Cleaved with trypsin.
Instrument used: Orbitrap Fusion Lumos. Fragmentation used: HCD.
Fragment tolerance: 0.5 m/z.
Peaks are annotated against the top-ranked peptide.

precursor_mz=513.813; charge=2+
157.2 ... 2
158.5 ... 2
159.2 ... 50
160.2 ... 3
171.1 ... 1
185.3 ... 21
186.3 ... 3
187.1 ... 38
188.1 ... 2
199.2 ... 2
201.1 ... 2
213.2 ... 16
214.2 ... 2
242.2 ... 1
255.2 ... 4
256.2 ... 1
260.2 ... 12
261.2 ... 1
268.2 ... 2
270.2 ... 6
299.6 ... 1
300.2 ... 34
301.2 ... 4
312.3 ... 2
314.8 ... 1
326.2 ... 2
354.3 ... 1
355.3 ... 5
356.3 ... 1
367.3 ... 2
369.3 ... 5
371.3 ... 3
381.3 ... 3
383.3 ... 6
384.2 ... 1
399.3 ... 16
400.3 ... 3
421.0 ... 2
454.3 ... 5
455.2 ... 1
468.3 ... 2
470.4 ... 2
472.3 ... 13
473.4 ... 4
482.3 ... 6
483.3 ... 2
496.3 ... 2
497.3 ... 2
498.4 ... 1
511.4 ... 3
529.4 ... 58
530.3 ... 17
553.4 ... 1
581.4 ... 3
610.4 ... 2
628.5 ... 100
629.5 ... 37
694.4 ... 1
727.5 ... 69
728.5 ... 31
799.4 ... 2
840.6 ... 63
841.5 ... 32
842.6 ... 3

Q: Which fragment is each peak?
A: 628.5 (y(6)); 727.5 (y(7)); 840.6 (y(8)); 529.4 (y(5)); 159.2 (a(2)); 187.1 (b(2)); 629.5 (y(6)+i); 300.2 (b(3)); 841.5 (y(8)+i); 728.5 (y(7)+i); 530.3 (y(5)+i); 399.3 (b(4)); 472.3 (y(4)); 260.2 (y(2)); 454.3 (y(4)-18); 473.4 (y(4)+i); 371.3 (a(4)); 400.3 (b(4)+i); 381.3 (b(4)-18); 511.4 (y(5)-18); 610.4 (y(6)-18)

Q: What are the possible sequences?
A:
- SVIVVGPDLK: confident, 99%

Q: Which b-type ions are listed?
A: b2, b3 and b4.